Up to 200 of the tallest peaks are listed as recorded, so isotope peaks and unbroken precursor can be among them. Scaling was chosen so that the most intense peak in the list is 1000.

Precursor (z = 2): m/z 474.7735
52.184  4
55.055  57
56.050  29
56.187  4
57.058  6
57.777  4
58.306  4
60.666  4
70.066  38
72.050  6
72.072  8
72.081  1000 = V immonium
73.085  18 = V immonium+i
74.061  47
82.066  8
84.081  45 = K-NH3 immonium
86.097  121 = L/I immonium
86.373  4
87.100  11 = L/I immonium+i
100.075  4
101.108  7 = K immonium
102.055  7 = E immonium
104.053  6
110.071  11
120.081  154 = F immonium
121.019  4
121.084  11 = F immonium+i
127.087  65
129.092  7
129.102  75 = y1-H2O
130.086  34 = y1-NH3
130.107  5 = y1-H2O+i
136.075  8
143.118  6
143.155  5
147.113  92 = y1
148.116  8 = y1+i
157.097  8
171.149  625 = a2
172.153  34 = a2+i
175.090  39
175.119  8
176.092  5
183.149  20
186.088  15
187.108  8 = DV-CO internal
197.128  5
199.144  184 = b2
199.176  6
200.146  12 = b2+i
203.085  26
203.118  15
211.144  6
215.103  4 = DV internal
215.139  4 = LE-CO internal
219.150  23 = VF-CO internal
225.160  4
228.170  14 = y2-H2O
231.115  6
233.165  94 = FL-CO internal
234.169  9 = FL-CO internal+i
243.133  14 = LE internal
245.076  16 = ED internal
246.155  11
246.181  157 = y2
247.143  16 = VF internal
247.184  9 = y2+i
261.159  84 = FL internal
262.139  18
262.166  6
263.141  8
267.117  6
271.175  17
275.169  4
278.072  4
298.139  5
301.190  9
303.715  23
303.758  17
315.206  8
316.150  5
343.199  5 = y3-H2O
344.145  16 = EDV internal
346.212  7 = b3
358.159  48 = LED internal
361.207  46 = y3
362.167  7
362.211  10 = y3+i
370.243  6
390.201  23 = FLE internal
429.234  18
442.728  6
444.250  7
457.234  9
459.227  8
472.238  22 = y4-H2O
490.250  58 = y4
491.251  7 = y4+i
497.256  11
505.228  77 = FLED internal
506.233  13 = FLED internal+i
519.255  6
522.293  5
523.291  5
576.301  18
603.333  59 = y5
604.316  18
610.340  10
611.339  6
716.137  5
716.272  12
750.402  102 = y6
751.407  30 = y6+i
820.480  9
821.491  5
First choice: VVFLEDVK
ID confidence: 99%
Modified residues: none; Formula: C45H73N9O13; Theoretical neutral mass: 947.5328 Da; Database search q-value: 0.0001; Measured neutral mass: 947.532 Da

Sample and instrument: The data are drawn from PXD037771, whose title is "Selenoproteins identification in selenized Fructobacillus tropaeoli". The biological material was derived from Fructobacillus tropaeoli. Experimental condition: strain: CRL 2034; material: cell-free extract; medium: MRSf; time: 24 h growth; extract: size-exclusion chromatography selenium peak fraction, trypsin digest. Digestion of the proteins employed trypsin. Peptides were fragmented with HCD and the spectra were recorded on Q Exactive HF.